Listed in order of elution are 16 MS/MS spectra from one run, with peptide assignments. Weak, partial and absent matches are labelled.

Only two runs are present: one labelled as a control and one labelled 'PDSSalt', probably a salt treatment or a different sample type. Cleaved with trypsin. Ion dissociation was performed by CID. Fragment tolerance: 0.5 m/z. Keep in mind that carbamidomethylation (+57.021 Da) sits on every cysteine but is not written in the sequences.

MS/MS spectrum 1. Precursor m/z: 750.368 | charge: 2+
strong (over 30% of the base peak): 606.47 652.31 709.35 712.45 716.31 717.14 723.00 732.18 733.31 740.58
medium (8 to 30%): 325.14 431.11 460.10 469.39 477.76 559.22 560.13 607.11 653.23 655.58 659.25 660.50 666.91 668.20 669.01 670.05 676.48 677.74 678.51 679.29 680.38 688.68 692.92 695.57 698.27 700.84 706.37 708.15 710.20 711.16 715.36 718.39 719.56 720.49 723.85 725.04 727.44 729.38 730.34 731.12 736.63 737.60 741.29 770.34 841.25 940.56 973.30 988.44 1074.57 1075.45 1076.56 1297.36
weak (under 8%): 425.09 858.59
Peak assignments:
431.11	y4
559.22	y5
729.38	y7
858.59	y8
1074.57	y10
606.47	y11 2+
706.37	y13 2+
425.09	b4
770.34	b7
841.25	b8
940.56	b9
740.58	precursor-H2O 2+
Candidate sequences:
1) STVHSEEAVQGQAR via the M+1 peak: confident, 99%
Theoretical neutral mass: 1497.7172 Da
Stretches of unproven order: T2-V3, S5-E6, G11-R14

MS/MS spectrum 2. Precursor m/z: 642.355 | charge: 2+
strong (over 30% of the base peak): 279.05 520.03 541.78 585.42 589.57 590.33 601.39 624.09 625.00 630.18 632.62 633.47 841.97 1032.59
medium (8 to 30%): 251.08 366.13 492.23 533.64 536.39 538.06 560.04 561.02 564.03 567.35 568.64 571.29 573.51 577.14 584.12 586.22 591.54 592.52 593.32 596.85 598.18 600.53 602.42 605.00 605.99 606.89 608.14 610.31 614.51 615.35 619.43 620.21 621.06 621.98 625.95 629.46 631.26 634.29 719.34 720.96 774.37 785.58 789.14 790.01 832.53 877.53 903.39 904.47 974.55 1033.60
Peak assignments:
590.33	y5
719.34	y6
832.53	y7
903.39	y8
1032.59	y9
585.42	y10 2+
251.08	b2
632.62	precursor-H2O 2+
904.47	y8 isotope
1033.60	y9 isotope
Candidate sequences:
1) LHEALETITQK via the M+1 peak: confident, 99%
Theoretical neutral mass: 1281.6929 Da
Stretches of unproven order: T7-K11

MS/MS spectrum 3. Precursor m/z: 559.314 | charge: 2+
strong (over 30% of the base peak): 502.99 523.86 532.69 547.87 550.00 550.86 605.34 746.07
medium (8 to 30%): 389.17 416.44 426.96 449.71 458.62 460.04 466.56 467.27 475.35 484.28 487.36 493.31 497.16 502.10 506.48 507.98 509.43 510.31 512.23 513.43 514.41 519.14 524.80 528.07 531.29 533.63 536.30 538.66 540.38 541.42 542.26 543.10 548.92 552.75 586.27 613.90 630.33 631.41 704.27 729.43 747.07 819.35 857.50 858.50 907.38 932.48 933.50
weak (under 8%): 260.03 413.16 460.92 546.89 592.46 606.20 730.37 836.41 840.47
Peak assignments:
389.17	y3
531.29	y5
630.33	y6
729.43	y7
857.50	y8
509.43	y9 2+
260.03	b2
586.27	b5
840.47	y8-NH3
550.00	precursor-H2O 2+
631.41	y6 isotope
730.37	y7 isotope
858.50	y8 isotope
Candidate sequences:
1) VCQVVAATLR via the M+1 peak: confident, 99%
Theoretical neutral mass: 1115.6121 Da
Stretches of unproven order: T8-R10

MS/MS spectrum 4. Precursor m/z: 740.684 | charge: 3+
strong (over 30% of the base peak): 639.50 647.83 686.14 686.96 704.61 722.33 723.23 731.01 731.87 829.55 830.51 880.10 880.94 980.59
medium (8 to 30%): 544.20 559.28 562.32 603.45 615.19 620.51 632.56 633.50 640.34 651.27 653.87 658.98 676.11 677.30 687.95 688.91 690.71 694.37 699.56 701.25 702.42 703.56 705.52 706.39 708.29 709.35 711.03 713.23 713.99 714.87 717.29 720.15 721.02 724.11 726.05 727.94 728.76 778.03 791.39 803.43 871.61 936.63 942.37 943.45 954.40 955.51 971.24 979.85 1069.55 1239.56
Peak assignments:
704.61	y6
791.39	y7
954.40	y8
1069.55	y9
639.50	y11 2+
829.55	y15 2+
880.10	y16 2+
936.63	y17 2+
979.85	y18 2+
686.14	y19 3+
562.32	b5
942.37	b9
714.87	b13 2+
544.20	b5-H2O
943.45	b9 isotope
955.51	y8 isotope
Candidate sequences:
1) YPSITPAPDAHDYSTSNLNR via the M+1 peak: confident, 99%
Theoretical neutral mass: 2218.0291 Da
Stretches of unproven order: P6-D9, A10-H11, T15-R20

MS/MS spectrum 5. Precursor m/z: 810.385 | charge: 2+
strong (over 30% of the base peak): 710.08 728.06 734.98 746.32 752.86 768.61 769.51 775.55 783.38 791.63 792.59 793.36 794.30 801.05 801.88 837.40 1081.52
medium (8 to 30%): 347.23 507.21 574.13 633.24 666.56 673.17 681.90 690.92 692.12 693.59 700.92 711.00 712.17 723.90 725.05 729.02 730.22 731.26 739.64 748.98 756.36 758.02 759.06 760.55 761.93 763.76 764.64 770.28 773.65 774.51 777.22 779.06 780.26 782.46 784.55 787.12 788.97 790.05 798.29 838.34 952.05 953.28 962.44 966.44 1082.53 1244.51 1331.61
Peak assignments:
347.23	y3
780.26	y7
837.40	y8
966.44	y9
1081.52	y10
1244.51	y11
1331.61	y12
666.56	y12 2+
710.08	y13 2+
760.55	y14 2+
801.05	precursor-H2O 2+
838.34	y8 isotope
1082.53	y10 isotope
Candidate sequences:
1) VTSSYDEGSQAFSLK via the M+1 peak: confident, 99%
Theoretical neutral mass: 1617.7522 Da
Stretches of unproven order: S9-F12, S13-K15

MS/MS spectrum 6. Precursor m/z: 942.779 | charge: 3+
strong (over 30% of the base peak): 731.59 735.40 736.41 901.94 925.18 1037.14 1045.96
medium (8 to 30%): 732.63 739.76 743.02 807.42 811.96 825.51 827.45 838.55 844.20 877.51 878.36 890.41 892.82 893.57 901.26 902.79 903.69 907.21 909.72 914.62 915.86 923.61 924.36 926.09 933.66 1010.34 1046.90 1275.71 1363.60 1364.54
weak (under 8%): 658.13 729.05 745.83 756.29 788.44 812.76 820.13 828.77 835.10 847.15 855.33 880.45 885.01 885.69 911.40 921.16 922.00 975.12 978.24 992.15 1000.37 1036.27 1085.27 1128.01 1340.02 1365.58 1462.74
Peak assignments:
735.40	y7
877.51	y9
731.59	y14 2+
756.29	b7
1000.37	b9
1363.60	b12
909.72	b16 2+
1010.34	b18 2+
736.41	y7 isotope
Candidate sequences:
1) KNVAIDDDEYSLPQDDEAAPPPPAEK via the M+2 peak: tentative, 55%
2) KNVAIDDDEYSLPQ(+0.98)DDEAAPPPPAEK via the M+1 peak: doubtful, 30%
Either deamidation, or the instrument picked a heavier isotope.

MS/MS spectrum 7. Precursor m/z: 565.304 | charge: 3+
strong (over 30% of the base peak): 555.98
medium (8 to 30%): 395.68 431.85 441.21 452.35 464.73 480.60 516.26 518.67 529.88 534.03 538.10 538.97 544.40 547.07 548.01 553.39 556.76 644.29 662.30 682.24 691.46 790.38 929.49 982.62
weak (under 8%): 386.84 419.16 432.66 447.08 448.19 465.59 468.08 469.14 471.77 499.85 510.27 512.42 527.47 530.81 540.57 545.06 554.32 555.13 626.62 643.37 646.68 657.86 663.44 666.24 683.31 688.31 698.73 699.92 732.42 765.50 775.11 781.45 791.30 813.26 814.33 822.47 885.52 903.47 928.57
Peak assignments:
662.30	y6
480.60	y9 2+
516.26	b9 2+
441.21	y4-NH3
644.29	y6-H2O
395.68	y7 2+ or b7 2+
452.35	y8 2+ or b8 2+
553.39	y10-H2O 2+ or b5-NH3
790.38	y7 or b7
663.44	y6 isotope
Candidate sequences:
1) ELAQQYGIQGFPTIK via the M+1 peak: doubtful, 35%

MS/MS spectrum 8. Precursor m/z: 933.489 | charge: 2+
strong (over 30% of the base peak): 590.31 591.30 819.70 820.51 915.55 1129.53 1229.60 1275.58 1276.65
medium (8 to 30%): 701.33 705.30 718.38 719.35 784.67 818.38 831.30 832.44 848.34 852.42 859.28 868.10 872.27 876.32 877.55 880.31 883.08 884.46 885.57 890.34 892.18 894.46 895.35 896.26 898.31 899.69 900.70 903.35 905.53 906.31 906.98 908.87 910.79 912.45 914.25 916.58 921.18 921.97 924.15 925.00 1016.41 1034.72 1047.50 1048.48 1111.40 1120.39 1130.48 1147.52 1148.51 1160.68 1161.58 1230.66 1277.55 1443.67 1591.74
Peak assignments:
590.31	y5
718.38	y6
831.30	y7
1047.50	y9
1160.68	y10
705.30	b6
818.38	b7
1147.52	b10
1275.58	b11
1443.67	b13
701.33	y6-NH3
1016.41	b9-H2O
1129.53	b10-H2O
924.15	precursor-H2O 2+
591.30	y5 isotope
832.44	y7 isotope
1048.48	y9 isotope
1130.48	b10-H2O isotope
1161.58	y10 isotope
1276.65	b11 isotope
Candidate sequences:
1) VTEDFILDTIQPAFQK via the M+1 peak: confident, 99%
Theoretical neutral mass: 1863.9618 Da
Stretches of unproven order: V1-I6, D8-T9, P12-A13, F14-K16

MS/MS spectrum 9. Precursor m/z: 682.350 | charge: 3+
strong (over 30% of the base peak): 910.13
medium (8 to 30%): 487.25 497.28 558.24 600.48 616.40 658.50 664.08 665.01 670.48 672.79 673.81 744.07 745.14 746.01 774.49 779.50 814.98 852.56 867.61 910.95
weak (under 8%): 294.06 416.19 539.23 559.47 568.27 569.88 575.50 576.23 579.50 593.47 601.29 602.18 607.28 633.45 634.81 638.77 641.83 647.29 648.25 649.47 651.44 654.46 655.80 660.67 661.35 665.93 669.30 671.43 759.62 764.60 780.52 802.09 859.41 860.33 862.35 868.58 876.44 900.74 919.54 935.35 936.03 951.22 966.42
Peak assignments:
416.19	y3
487.25	y4
558.24	y5
774.49	y14 2+
852.56	y16 2+
497.28	b6
568.27	b7
744.07	b15 2+
779.50	b16 2+
814.98	b17 2+ or y15-H2O 2+
Candidate sequences:
1) GGILGVAEMDLTEAEAAQLR via the M+1 peak: leaning, 80%

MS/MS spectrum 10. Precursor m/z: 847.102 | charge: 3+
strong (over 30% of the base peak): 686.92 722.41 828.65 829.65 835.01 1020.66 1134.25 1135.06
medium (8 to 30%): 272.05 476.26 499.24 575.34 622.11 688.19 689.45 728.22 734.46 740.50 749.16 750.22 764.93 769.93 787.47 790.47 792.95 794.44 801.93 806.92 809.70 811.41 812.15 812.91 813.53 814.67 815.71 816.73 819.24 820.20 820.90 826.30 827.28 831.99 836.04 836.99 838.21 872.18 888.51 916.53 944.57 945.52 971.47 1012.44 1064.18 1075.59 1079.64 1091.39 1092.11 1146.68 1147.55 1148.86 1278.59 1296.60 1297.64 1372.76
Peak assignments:
272.05	y2
499.24	y4
740.50	y6
622.11	y10 2+
944.57	y17 2+
1296.60	b13
835.01	b16 2+
1020.66	b19 2+
1134.25	b21 2+
734.46	b7-H2O
1075.59	b20-H2O 2+
1297.64	b13 isotope
Candidate sequences:
1) AFYGLVTGTEGSLPEFEQLQVPR via the M+1 peak: tentative, 45%
2) AFYGIVTGTEGSLPEFEQLQVPR via the M+1 peak: tentative, 45%
The sequence fits with Ile and with Leu.

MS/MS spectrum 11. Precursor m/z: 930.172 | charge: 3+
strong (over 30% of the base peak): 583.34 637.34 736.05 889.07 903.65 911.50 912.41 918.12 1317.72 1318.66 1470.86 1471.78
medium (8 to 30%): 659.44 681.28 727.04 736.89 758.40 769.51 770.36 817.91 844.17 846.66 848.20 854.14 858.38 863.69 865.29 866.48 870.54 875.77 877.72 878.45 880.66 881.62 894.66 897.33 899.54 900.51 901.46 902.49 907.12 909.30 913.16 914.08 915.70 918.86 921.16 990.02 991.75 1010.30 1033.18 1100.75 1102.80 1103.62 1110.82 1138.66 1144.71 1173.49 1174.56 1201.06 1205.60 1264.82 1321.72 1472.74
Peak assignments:
583.34	y5
769.51	y6
870.54	y7
1470.86	y13
736.05	y13 2+
877.72	y16 2+
990.02	y18 2+
1110.82	y20 2+
681.28	b6
1317.72	b12
659.44	b12 2+
1010.30	b19 2+
1264.82	b23 2+
907.12	b17-H2O 2+
878.45	a8
1318.66	b12 isotope
1471.78	y13 isotope
Candidate sequences:
1) TDGYMIKPQALVPSLDTSTWPLLLK via the M+1 peak: confident, 99%
Theoretical neutral mass: 2786.4928 Da
Stretches of unproven order: T1-M5, P8-Q9, A10-V12, P13-S18, P21-L23, L24-K25

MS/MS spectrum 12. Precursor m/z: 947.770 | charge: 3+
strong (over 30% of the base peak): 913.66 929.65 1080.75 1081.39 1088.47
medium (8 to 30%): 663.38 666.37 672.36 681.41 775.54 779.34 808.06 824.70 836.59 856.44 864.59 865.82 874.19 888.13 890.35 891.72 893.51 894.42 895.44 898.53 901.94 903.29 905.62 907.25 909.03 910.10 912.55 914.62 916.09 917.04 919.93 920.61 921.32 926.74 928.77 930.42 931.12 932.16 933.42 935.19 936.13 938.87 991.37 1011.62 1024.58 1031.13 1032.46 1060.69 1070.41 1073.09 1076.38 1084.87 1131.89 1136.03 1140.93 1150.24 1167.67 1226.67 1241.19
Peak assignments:
666.37	y6
779.34	y7
893.51	y8
1024.58	y9
808.06	y14 2+
1080.75	y19 2+
681.41	b6
1226.67	b11
909.03	b16 2+
1088.47	b19 2+
663.38	b6-H2O
Candidate sequences:
1) TYVDTTPGEFDSFQDIMNLYEGGIK via the M+1 peak: fairly confident, 90%
Theoretical neutral mass: 2839.2898 Da
Stretches of unproven order: T1-T6, P7-D11, S12-I16, Y20-K25

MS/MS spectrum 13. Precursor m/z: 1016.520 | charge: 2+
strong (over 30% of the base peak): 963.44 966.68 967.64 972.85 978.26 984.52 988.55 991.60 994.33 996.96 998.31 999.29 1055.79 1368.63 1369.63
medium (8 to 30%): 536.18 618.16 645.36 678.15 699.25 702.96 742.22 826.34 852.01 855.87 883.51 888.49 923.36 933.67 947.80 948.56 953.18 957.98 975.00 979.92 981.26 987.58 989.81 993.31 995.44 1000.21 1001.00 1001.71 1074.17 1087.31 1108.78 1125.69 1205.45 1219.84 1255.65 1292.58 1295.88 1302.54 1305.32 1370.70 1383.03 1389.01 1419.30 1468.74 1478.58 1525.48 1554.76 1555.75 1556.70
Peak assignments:
699.25	y5
883.51	y7
1125.69	y9
1368.63	y11
1554.76	y13
645.36	b6-H2O
888.49	b8-H2O
536.18	y4 or a5
Candidate sequences:
1) ETVFSVNEIEALYELFK via the M+1 peak: leaning, 75%
2) VNSSTRLVSSSSSSHRSPR via the M+1 peak: doubtful, 5%
The evidence is split between these peptides.

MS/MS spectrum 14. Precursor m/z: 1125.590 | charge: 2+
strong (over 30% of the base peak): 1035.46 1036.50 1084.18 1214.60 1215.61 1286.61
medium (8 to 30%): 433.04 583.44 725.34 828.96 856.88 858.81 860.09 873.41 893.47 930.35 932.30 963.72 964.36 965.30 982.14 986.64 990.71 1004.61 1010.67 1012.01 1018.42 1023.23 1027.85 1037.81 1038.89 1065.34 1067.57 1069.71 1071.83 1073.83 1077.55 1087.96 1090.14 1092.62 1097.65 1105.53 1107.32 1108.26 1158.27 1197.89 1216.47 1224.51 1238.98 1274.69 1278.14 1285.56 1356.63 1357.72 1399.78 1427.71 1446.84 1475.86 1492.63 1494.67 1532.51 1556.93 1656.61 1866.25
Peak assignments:
873.41	y7
1214.60	y10
1285.56	y11
1356.63	y12
1427.71	y13
856.88	y16 2+
930.35	y17 2+
1012.01	y18 2+
893.47	b8
964.36	b9
1035.46	b10
1357.72	y12 isotope
Candidate sequences:
1) LIYFGPMAAAPPFDLEDLLR via the M+1 peak: fairly confident, 90%
Theoretical neutral mass: 2248.1602 Da
Stretches of unproven order: G5-M7, P11-F13, D14-R20

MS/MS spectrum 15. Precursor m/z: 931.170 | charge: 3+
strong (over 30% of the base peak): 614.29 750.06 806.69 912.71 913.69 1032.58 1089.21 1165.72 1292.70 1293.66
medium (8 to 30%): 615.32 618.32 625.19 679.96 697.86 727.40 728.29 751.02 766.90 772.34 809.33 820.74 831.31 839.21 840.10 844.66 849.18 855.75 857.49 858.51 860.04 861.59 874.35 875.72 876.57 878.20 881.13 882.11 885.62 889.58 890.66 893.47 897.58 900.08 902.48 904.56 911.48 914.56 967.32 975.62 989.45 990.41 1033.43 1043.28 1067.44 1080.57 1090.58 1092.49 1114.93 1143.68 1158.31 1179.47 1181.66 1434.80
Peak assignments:
614.29	y5
727.40	y6
874.35	y7
989.45	y8
750.06	y13 2+
806.69	y14 2+
912.71	y16 2+
967.32	b9
1179.47	b11
1292.70	b12
1032.58	b19 2+
1089.21	b20 2+
615.32	y5 isotope
1293.66	b12 isotope
Candidate sequences:
1) AELGYNYGVVLIPEGLIDFIPEIQK via the M+1 peak: fairly confident, 90%
Theoretical neutral mass: 2789.4891 Da
Stretches of unproven order: A1-V9, V10-L11, P13-I17, P21-K25

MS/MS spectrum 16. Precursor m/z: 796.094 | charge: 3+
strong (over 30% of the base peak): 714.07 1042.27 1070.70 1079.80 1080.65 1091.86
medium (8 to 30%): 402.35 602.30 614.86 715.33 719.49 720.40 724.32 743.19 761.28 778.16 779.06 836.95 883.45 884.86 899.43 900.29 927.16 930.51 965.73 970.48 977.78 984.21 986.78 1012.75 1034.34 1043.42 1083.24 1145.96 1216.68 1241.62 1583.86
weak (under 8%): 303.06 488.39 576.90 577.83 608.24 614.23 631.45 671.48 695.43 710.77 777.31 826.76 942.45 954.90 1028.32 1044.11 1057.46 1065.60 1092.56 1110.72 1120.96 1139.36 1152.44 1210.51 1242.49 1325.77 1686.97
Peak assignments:
303.06	y3
402.35	y4
602.30	y6
930.51	y9
608.24	y12 2+
986.78	y20 2+
1079.80	y21 2+
899.43	b8
970.48	b9
1057.46	b10
1241.62	b12
1583.86	b15
1042.27	b20 2+
1091.86	b21 2+
1070.70	y21-H2O 2+
1152.44	b11-H2O
576.90	b11-H2O 2+
719.49	b14-H2O 2+
883.45	b17-H2O 2+
715.33	y7 or b6
1242.49	b12 isotope
Candidate sequences:
1) NIWADDLAASLATLQSLEAVVGK via the M+1 peak: confident, 99%
Theoretical neutral mass: 2384.2587 Da
Stretches of unproven order: N1-I2, A4-A8, T13-L14, S16-L17, E18-A19, G22-K23